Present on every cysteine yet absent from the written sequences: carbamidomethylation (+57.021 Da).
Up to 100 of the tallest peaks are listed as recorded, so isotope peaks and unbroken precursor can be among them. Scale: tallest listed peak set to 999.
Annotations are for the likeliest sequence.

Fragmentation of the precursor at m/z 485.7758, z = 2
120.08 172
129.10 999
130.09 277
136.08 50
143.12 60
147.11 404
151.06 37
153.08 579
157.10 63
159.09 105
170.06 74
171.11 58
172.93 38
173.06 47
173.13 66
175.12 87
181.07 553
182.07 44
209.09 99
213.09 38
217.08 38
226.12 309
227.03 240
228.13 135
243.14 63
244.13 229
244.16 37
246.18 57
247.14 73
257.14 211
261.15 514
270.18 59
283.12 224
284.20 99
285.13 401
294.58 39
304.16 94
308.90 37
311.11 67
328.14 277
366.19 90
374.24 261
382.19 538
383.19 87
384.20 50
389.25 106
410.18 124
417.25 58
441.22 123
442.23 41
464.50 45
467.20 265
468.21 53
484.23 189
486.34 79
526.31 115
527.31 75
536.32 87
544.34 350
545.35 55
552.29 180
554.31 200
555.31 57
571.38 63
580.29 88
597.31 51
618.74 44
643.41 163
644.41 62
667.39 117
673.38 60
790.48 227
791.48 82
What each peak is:
mz,ion
147.11,y1
261.15,y2
374.24,y3
544.34,y5
643.41,y6
790.48,y7
181.07,b1
328.14,b2
597.31,b5
129.10,y1-H2O
130.09,y1-NH3
243.14,y2-H2O
244.13,y2-NH3
153.08,a1
270.18,int(VGI)
284.20,int(GIL)
304.16,int(FVG)
417.25,int(FVGI)
120.08,immonium F
182.07,b1 M+1
545.35,y5 M+1
644.41,y6 M+1
791.48,y7 M+1
Peptide candidates: {"[+43.0058]-HFVGILNK": "90%"}
Modifications: carbamylation on the N-terminus
Share of listed intensity explained: 50%
Backbone bonds with an ion: 6 of 7
From protein: DNA-directed RNA polymerase I subunit RPA49 (POLR1E, Q9GZS1)
Protein positions: 87-94
Precursor neutral mass: 969.537 Da
Residues whose order the peaks leave open: G4-I5

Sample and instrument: Organism of origin: Homo sapiens. Recorded for this sample: strain: HepG2-NTCP-K7; material: cell extract; time: 5 min; extract: streptavidin bead pull-down, urea elution. Digestion enzyme: trypsin. The fragmentation method was HCD, and the measurements were made on Orbitrap Exploris 480.